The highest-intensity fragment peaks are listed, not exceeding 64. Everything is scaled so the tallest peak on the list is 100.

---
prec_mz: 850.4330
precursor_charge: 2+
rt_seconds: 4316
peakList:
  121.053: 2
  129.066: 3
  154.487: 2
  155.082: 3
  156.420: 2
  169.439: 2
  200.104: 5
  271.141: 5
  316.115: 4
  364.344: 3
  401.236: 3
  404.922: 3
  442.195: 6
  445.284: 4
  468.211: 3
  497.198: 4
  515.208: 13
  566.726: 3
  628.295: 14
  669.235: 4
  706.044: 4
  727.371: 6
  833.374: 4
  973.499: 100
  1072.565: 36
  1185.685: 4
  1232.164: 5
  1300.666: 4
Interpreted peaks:
y4	445.28
y9	973.50
y10 +V	1072.57
y12 +DI	1300.67
b2 +GA	129.07
b3 +A	200.10
b4 +A	271.14
b6 +ED	515.21
b7 +I	628.30
b8 +V	727.37
b6-H2O	497.20
internal-AED	316.12
internal-PSEQ	442.20
First choice: GAAAEDIVPSEQSLGQK
Confidence: confident
Modified residues: none
Bonds covered: 8 of 16
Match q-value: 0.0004
Protein: DNA replication licensing factor MCM4 (Mcm4, P49717)
Location: 132-148
Organism: Mus musculus
Neutral mass: 1698.851 Da
Specificity: one end was not made by the enzyme

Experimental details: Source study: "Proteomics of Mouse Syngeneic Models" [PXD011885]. In terms of species, the sample is from Mus musculus. Recorded for this sample: strain: EL4; tumor type: T cell lymphoma; extract: membrane-enriched fraction. Proteins were subjected to digestion with trypsin. Instrument = Q Exactive; fragmentation = HCD.